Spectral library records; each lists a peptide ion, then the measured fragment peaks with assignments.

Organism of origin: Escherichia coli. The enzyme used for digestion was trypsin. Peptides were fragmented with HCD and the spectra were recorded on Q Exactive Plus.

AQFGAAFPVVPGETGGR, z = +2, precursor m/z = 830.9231
120.081 47 imm. F
123.955 27
175.119 72 y1
183.077 42 b2-NH3
200.103 138 b2
205.098 28 internal FG
226.118 38
229.117 19
230.113 97
243.109 19
254.150 39 internal VPG
276.133 91 internal QF
302.150 48
319.177 39 a3
343.198 80
347.171 129 b3
373.187 39 y4-NH3
387.171 111 b4-NH3
390.211 71 y4
404.194 44 b4
418.207 55
430.210 37
449.217 46
458.205 173 b5-NH3
458.263 23
466.247 42
468.246 32
475.233 65 b5
494.241 37
501.246 37 y5-H2O
529.242 33 b6-NH3
546.268 94 b6
547.326 55
548.323 40
565.276 39
577.277 31
605.273 49
648.317 40
662.347 40
673.326 354 y7
675.327 35 b7-H2O
693.333 68 b7
711.335 34
719.368 174
772.392 67 y8
821.928 19 prec-H2O 2+
871.465 39 y9
931.515 82
932.521 118
968.515 999 y10
1044.575 32
1059.583 34
1060.582 75
1115.581 302 y11
1173.624 80
1174.627 152
1186.619 215 y12
1204.673 44
1257.663 47 y13
1273.688 40
1314.691 102 y14
1315.677 19
1430.826 31
1461.763 60 y15
Confidence: 0.99

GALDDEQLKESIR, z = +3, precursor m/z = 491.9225
102.055 37 imm. E
110.072 73
120.081 265
129.066 134 b2
129.102 225
130.086 101
136.076 107
138.055 39
147.113 170
157.133 70
173.128 64
175.119 163 y1
183.077 38
183.113 68
183.149 38
185.165 999
191.118 44
197.128 89
200.103 50
200.140 36
201.123 85
213.160 212
214.086 46
215.139 38
217.137 34
218.150 45
219.113 39
229.118 55
231.061 38
233.128 199
246.181 55
258.109 37
261.124 133
279.134 114
347.228 104
375.235 65 y3
385.707 947
424.185 93
442.271 56
494.235 39
501.782 65 y8 2+
504.276 114 y4
507.221 88
510.291 187
516.288 39
525.233 103
559.295 193 y9 2+
574.329 59
596.304 37
606.295 88
608.300 62 y10-NH3 2+
616.809 502 y10 2+
624.301 47
632.376 126 y5
673.351 473 y11 2+
680.841 34
688.405 63
700.369 39
745.457 121 y6
758.438 37
764.400 49
770.408 804
786.482 34
873.506 48
Confidence: 0.99